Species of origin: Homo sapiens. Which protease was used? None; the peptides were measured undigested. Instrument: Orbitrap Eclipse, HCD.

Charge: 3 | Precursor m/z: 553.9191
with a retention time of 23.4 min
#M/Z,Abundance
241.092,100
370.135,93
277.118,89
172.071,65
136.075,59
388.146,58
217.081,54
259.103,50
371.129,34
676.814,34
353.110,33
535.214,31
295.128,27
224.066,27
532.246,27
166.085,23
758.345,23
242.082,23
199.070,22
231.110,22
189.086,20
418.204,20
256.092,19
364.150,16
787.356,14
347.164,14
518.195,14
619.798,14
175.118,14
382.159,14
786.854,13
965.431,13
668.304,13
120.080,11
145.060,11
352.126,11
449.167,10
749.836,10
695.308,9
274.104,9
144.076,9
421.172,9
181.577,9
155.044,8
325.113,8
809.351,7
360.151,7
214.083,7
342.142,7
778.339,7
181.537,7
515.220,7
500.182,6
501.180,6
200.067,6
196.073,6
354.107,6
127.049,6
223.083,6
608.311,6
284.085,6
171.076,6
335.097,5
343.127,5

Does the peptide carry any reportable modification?
Modifications to report: none.

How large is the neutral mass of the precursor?
In daltons, 1658.735, from (m/z − 1.00728) × 3.

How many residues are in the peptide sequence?
The peptide is 15 residues long.

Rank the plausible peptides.
SGYNTRATNYNAGDR (99%)

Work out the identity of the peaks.
127.049 [b2-18]; 136.075 [immonium Y]; 145.060 [b2]; 175.118 [y1]; 347.164 [y3]; 418.204 [y4]; 515.220 [y5-17]; 532.246 [y5]; 619.798 [y11^2+]; 668.304 [y12-17^2+]; 676.814 [y12^2+]; 695.308 [y6]; 749.836 [y13-17^2+]; 758.345 [y13^2+]; 778.339 [y14-17^2+]; 786.854 [y14^2+]; 787.356 [y14^2+ isotope]; 809.351 [y7]; 965.431 [b9]